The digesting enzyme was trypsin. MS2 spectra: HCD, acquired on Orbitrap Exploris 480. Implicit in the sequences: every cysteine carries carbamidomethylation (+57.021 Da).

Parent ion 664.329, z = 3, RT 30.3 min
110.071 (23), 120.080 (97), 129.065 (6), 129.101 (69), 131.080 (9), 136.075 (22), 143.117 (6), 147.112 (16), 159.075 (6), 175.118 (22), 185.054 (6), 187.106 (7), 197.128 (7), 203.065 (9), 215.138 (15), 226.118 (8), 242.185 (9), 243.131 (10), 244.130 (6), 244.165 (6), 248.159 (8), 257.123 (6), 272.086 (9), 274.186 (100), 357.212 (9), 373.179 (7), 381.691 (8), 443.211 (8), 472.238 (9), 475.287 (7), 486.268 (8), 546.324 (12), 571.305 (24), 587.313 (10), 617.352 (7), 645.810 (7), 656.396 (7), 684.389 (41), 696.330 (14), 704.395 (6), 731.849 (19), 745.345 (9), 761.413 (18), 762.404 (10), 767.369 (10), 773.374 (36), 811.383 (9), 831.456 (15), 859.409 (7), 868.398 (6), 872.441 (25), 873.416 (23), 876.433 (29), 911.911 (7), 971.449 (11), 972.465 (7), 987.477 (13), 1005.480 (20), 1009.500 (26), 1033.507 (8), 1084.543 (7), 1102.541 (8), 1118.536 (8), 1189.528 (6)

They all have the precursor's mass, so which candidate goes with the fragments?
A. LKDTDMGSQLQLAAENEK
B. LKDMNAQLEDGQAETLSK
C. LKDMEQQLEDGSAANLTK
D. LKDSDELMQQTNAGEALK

C, peptide LKDMEQQLEDGSAANLTK.

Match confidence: 0.99
Fragment matches: y1-H2O (129.101), y1 (147.112), b2 (242.185), y2 (248.159), b3 (357.212), b6(2+) (373.179), y4 (475.287), y5 (546.324), y6 (617.352), y7 (704.395), b6 (745.345), y8 (761.413), y9-NH3 (859.409), b7 (873.416), y9 (876.433), y10-H2O (987.477), y10 (1005.480)